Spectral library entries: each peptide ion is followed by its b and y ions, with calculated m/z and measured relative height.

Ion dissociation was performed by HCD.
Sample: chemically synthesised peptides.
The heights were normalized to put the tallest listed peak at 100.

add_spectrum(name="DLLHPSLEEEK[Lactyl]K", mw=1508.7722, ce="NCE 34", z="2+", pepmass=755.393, peaks=[(147.1128, 8, "y1"), (229.1183, 16, "b2"), (342.2024, 2, "b3"), (347.2289, 22, "y2"), (476.2715, 6, "y3"), (479.2613, 25, "b4"), (516.2664, 5, "y8++"), (584.7958, 13, "y9++"), (605.3141, 8, "y4"), (641.3379, 1, "y10++"), (663.3461, 1, "b6"), (697.8799, 2, "y11++"), (734.3567, 6, "y5"), (776.4301, 1, "b7"), (847.4407, 4, "y6"), (905.4727, 6, "b8"), (934.4728, 11, "y7"), (1031.5255, 100, "y8"), (1034.5153, 4, "b9"), (1163.5579, 9, "b10"), (1168.5845, 9, "y9"), (1281.6685, 2, "y10"), (1363.6740, 4, "b11")])

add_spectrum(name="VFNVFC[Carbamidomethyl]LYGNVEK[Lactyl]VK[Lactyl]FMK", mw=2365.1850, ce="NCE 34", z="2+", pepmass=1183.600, peaks=[(147.1128, 13, "y1"), (247.1441, 44, "b2"), (278.1533, 15, "y2"), (361.1870, 100, "b3"), (425.2217, 22, "y3"), (460.2554, 19, "b4"), (607.3239, 6, "b5"), (625.3378, 56, "y4"), (724.4062, 21, "y5"), (924.5223, 19, "y6"), (1053.5649, 20, "y7"), (1100.5233, 3, "b9"), (1152.6333, 11, "y8"), (1266.6763, 4, "y9"), (1323.6978, 24, "y10"), (1486.7610, 17, "y11"), (1599.8451, 9, "y12"), (1941.9779, 5, "b15")])

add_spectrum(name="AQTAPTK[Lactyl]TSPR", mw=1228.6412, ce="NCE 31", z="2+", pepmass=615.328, peaks=[(175.1190, 25, "y1"), (200.1030, 48, "b2"), (272.1717, 12, "y2"), (301.1506, 24, "b3"), (359.2037, 6, "y3"), (372.1878, 10, "b4"), (381.2112, 3, "y6++"), (429.7376, 41, "y7++"), (436.2296, 2, "b8++"), (460.2514, 10, "y4"), (465.2562, 9, "y8++"), (469.2405, 6, "b5"), (515.7800, 1, "y9++"), (570.2882, 21, "b6"), (660.3675, 4, "y5"), (761.4152, 7, "y6"), (858.4680, 100, "y7"), (871.4520, 1, "b8"), (929.5051, 24, "y8"), (958.4840, 1, "b9"), (1030.5527, 50, "y9")])

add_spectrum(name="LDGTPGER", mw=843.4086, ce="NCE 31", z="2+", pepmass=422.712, peaks=[(175.1190, 32, "y1"), (229.1183, 37, "b2"), (229.6215, 10, "y4++"), (280.1454, 3, "y5++"), (286.1397, 17, "b3"), (304.1616, 1, "y2"), (361.1830, 7, "y3"), (366.1696, 9, "y7++"), (387.1874, 11, "b4"), (458.2358, 100, "y4"), (484.2402, 1, "b5"), (559.2834, 6, "y5"), (616.3049, 91, "y6"), (670.3043, 1, "b7"), (731.3318, 67, "y7")])

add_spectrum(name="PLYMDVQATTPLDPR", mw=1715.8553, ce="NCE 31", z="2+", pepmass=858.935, peaks=[(175.1190, 9, "y1"), (211.1441, 20, "b2"), (272.1717, 100, "y2"), (374.2074, 14, "b3"), (400.2191, 1, "y7++"), (505.2479, 3, "b4"), (597.3355, 5, "y5"), (620.2748, 9, "b5"), (672.3348, 1, "y12++"), (698.3832, 10, "y6"), (719.3433, 2, "b6"), (799.4308, 5, "y7"), (810.4085, 2, "y14++"), (847.4019, 2, "b7"), (870.4680, 6, "y8"), (918.4390, 1, "b8"), (998.5266, 5, "y9"), (1019.4866, 2, "b9"), (1097.5950, 3, "y10"), (1120.5343, 1, "b10"), (1212.6219, 4, "y11"), (1330.6711, 1, "b12"), (1343.6624, 4, "y12"), (1445.6981, 1, "b13"), (1506.7257, 4, "y13"), (1542.7509, 1, "b14")])

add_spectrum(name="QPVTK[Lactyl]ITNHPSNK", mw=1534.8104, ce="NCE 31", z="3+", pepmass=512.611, peaks=[(147.1128, 78, "y1"), (226.1186, 5, "b2"), (261.1557, 13, "y2"), (291.6534, 12, "y5++"), (325.1870, 7, "b3"), (348.1878, 12, "y3"), (370.2211, 2, "b6++"), (399.1987, 52, "y7++"), (426.2347, 9, "b4"), (445.2405, 100, "y4"), (455.7407, 37, "y8++"), (555.7988, 58, "y9++"), (582.2994, 21, "y5"), (606.3226, 85, "y10++"), (655.8568, 23, "y11++"), (695.3597, 2, "b12++"), (696.3423, 40, "y6"), (797.3900, 57, "y7"), (910.4741, 48, "y8"), (954.5255, 1, "b8"), (1110.5902, 1, "y9")])

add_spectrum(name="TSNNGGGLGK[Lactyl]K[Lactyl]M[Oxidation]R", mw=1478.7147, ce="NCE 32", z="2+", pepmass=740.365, peaks=[(175.1190, 52, "y1"), (189.0870, 25, "b2"), (303.1299, 14, "b3"), (322.1544, 31, "y2"), (417.1729, 9, "b4"), (446.7497, 2, "y6++"), (474.1943, 11, "b5"), (475.2604, 5, "y7++"), (522.2704, 50, "y3"), (531.2158, 4, "b6"), (532.2819, 5, "y9++"), (588.2372, 1, "b7"), (653.3088, 3, "b12++"), (689.8408, 2, "y12++"), (701.3213, 3, "b8"), (722.3865, 11, "y4"), (758.3428, 1, "b9"), (779.4080, 100, "y5"), (892.4921, 14, "y6"), (949.5135, 23, "y7"), (1006.5350, 9, "y8"), (1063.5564, 23, "y9"), (1177.5994, 11, "y10"), (1291.6423, 1, "y11")])

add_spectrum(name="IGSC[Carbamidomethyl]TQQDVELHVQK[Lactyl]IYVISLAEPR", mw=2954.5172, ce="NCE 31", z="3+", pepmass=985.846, peaks=[(171.1128, 22, "b2"), (175.1190, 47, "y1"), (258.1448, 23, "b3"), (272.1717, 97, "y2"), (472.2514, 18, "y4"), (585.3355, 15, "y5"), (672.3675, 25, "y6"), (744.9247, 10, "y12++"), (785.4516, 100, "y7"), (884.5200, 37, "y8"), (989.4357, 5, "b9"), (1033.5858, 16, "y17++"), (1047.5834, 81, "y9"), (1091.0994, 6, "y18++"), (1155.1287, 26, "y19++"), (1269.6818, 7, "y21++"), (1421.7239, 36, "y24++"), (1587.9105, 17, "y13")])

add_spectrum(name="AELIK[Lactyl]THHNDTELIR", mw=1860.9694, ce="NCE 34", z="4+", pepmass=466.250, peaks=[(175.1190, 59, "y1"), (201.0870, 57, "b2"), (288.2030, 32, "y2"), (314.1711, 10, "b3"), (401.2871, 55, "y3"), (433.2425, 8, "b7++"), (479.2478, 3, "y11+++"), (499.2567, 33, "y8++"), (516.9425, 8, "y12+++"), (530.3297, 36, "y4"), (567.7861, 41, "y9++"), (618.3100, 22, "y10++"), (631.3774, 36, "y5"), (718.3680, 100, "y11++"), (746.4043, 17, "y6"), (774.9101, 38, "y12++"), (831.4521, 2, "y13++"), (844.4361, 2, "b14++"), (860.4472, 47, "y7"), (997.5061, 60, "y8"), (1134.5651, 10, "y9"), (1235.6127, 5, "y10")])

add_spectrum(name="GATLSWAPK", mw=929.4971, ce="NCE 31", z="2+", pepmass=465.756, peaks=[(129.0659, 16, "b2"), (147.1128, 21, "y1"), (230.1135, 17, "b3"), (244.1656, 100, "y2"), (251.1446, 1, "y4++"), (294.6606, 1, "y5++"), (315.2027, 14, "y3"), (351.2027, 2, "y6++"), (501.2820, 8, "y4"), (588.3140, 56, "y5"), (616.3090, 1, "b6"), (687.3461, 1, "b7"), (701.3981, 19, "y6"), (802.4457, 15, "y7")])

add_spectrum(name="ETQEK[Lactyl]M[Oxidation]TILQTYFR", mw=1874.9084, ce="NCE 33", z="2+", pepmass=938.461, peaks=[(175.1190, 48, "y1"), (231.0975, 3, "b2"), (322.1874, 21, "y2"), (359.1561, 9, "b3"), (485.2507, 26, "y3"), (488.1987, 4, "b4"), (586.2984, 46, "y4"), (688.3148, 7, "b5"), (694.8658, 3, "y10++"), (696.3398, 6, "b11++"), (714.3569, 59, "y5"), (827.4410, 100, "y6"), (940.5251, 34, "y7"), (1041.5728, 76, "y8"), (1188.6082, 32, "y9"), (1388.7242, 15, "y10"), (1517.7668, 13, "y11"), (1645.8254, 3, "y12")])